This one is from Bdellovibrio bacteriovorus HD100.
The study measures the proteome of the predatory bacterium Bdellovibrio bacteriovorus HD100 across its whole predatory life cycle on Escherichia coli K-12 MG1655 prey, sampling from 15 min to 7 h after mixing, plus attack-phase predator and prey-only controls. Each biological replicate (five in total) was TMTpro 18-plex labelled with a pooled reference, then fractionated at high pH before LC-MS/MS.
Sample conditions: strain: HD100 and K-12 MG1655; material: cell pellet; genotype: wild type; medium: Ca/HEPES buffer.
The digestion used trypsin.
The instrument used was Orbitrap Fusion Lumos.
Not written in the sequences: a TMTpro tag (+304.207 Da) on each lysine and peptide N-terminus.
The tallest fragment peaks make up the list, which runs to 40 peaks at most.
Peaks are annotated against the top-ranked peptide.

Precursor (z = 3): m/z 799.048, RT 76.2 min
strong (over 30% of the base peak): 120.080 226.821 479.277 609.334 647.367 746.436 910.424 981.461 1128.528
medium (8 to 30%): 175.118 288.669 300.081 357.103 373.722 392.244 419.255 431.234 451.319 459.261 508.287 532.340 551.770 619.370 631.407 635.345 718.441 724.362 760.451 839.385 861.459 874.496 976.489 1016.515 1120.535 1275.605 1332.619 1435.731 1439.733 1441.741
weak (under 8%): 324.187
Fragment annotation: 120.080 [immonium F], 175.118 [y1], 392.244 [b1], 479.277 [b2], 508.287 [y4], 609.334 [y5], 619.370 [a4], 647.367 [b4], 718.441 [a5], 724.362 [y6], 746.436 [b5], 839.385 [y7], 861.459 [b6], 910.424 [y8], 976.489 [b7], 981.461 [y9], 1120.535 [b9], 1128.528 [y10], 1275.605 [y11], 1332.619 [y12]
Candidate: SSPAVDDSGFFAADDTGYLR
Match probability: 0.99
Modified residues: only the fixed ones; Intensity explained: 63%; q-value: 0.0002; Source protein: Putative serine/threonine protein kinase (Bd2869, Q6MJB2); Residues: 101-120; Organism: Bdellovibrio bacteriovorus; Order not fixed by the main ion series: P3-A4, G17-L19